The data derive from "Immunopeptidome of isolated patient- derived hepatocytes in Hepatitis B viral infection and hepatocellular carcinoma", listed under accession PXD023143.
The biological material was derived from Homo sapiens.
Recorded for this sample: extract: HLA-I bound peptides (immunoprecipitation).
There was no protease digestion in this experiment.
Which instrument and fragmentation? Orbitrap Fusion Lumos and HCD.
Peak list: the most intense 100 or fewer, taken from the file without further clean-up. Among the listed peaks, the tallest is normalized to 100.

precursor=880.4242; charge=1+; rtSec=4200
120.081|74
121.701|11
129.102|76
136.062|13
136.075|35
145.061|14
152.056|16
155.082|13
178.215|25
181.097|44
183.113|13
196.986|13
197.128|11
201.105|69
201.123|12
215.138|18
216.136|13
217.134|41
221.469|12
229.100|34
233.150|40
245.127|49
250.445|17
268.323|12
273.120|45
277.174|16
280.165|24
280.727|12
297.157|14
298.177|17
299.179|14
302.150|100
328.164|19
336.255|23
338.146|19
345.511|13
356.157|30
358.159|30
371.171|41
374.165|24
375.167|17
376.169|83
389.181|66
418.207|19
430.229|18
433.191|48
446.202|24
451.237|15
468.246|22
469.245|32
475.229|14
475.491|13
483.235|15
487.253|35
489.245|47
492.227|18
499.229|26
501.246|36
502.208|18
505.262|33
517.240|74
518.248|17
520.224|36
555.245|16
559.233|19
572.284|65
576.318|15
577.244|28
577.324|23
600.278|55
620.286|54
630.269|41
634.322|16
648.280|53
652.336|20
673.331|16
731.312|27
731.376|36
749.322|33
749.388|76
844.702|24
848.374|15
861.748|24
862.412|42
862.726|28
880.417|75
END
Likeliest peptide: MPFGSGATI
Confidence: 99%
Mods: none | Molecular formula: C39H61N9O12S | Monoisotopic mass: 879.4160 Da | Backbone bonds with an ion: 8 of 8 | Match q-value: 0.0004 | Protein match: Cytochrome P450 7A1 (CYP7A1, P22680) | Species: Homo sapiens
Ions assigned:
  233.150 y2
  505.262 y6
  652.336 y7
  749.388 y8
  229.100 b2
  376.169 b3
  433.191 b4
  520.224 b5
  577.244 b6
  648.280 b7
  749.322 b8
  215.138 y2-18
  430.229 y5-18
  487.253 y6-18
  634.322 y7-18
  731.376 y8-18
  502.208 b5-18
  559.233 b6-18
  630.269 b7-18
  731.312 b8-18
  201.105 a2
  492.227 a5
  620.286 a7
  862.412 p-18
  273.120 internal-GSGA
  302.150 internal-PFG
  389.181 internal-PFGS
  446.202 internal-PFGSG
  517.240 internal-PFGSGA
  120.081 immonium F
  518.248 internal-PFGSGA isotope